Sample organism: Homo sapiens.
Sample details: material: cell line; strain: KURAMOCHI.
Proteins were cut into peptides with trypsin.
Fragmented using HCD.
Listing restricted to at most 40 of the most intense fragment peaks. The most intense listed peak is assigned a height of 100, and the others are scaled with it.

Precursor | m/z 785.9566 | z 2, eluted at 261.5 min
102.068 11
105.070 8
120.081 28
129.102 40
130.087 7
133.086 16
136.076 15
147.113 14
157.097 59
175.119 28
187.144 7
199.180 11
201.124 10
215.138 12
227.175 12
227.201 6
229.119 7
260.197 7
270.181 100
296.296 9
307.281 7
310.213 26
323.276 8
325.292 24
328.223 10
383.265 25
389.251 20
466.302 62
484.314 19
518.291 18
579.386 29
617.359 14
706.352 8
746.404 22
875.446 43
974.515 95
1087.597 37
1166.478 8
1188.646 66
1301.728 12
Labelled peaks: 175.119 -> y1 +R, 389.251 -> y3 +TL, 518.291 -> y4 +E, 617.359 -> y5 +V, 746.404 -> y6 +E, 875.446 -> y7 +E, 974.515 -> y8 +V, 1087.597 -> y9 +I, 1188.646 -> y10 +T, 1301.728 -> y11 +I, 157.097 -> b1 +[Carbamyl]-I, 270.181 -> b2 +L, 383.265 -> b3 +I, 484.314 -> b4 +T, 466.302 -> b4-H2O, 579.386 -> b5-H2O, 129.102 -> a1, 187.144 -> IT-CO internal, 199.180 -> LI-CO internal, 201.124 -> VE-CO internal, 215.138 -> IT internal, 227.175 -> LI internal, 229.119 -> VE internal, 310.213 -> LIT-H2O internal, 328.223 -> LIT internal
Interpretation: [Carbamyl]-ILITIVEEVETLR
Confidence in the match: near certain, 99%
Modified residues: carbamylation on the N-terminus; Monoisotopic mass: 1569.8978 Da; Mass error: +0.6 ppm; Matched intensity: 82%; Precursor neutral mass: 1569.899 Da; Stretches of unproven order: T11-L12